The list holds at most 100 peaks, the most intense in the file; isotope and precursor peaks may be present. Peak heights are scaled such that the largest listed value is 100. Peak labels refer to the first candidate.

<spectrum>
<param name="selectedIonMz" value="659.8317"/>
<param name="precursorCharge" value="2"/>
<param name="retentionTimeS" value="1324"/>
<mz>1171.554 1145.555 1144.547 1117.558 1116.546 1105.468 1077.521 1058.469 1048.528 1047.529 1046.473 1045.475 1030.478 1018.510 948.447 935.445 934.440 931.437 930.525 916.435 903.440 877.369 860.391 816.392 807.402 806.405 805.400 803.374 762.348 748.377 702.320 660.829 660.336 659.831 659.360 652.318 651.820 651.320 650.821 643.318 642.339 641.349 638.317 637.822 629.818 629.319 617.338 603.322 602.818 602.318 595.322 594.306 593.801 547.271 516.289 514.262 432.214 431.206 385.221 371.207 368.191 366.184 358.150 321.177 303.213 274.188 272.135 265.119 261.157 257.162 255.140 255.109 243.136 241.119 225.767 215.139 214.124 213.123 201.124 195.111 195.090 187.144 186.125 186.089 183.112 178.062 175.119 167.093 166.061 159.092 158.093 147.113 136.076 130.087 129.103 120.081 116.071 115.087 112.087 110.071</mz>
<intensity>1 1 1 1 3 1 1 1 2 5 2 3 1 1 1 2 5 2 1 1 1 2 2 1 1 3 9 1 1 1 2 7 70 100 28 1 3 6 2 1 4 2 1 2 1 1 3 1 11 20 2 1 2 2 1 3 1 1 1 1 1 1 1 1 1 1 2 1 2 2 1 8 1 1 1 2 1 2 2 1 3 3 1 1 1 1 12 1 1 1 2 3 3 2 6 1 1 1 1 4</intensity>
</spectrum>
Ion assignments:
  659.831 prec++
  660.336 prec++ M+1
  602.318 y11++
  175.119 y1
  602.818 y11++ M+1
  805.400 y8
  255.109 b2-NH3
  651.320 prec-NH3++
  1047.529 y10
  934.440 y9
  1045.475 b10
  1116.546 a11
  651.820 prec-NH3++ M+1
  617.338 y6
  514.262 b4
  806.405 y8 M+1
  650.821 prec-H2O++
  158.093 y1-NH3
  593.801 y11-NH3++
  1046.473 b10 M+1
  272.135 b2
  215.139 internal LE-CO
  1048.528 y10 M+1
  931.437 b9
  860.391 b8
  257.162 y2-NH3
  935.445 y9 M+1
  702.320 b6
  748.377 y7
  112.087 imm. R-NH3
  368.191 b3-NH3
  516.289 y5
  594.306 y11-NH3++ M+1
  1144.547 b11
  1117.558 a11 M+1
  1145.555 b11 M+1
  603.322 y11++ M+2
  385.221 b3
  903.440 a9
  652.318 prec-NH3++ M+2
  371.207 y3-NH3
  916.435 y9-H2O
  243.136 internal LE
  803.374 b7
  366.184 y7-NH3++
  186.089 internal AN
  807.402 y8 M+2
  274.188 y2
Possible sequences:
  DRLEGMTGANVR (very strong, 99%)
PTMs: none
Molecular formula: C52H91N19O19S
Explained intensity: 74%
Observed mass: 1317.649 Da
Order not shown by the fragments: none

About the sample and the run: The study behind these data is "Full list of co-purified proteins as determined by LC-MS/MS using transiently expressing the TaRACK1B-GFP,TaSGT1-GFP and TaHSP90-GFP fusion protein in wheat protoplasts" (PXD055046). Sampled organism(s): Triticum aestivum. Protein cleavage by trypsin. The fragmentation method was HCD.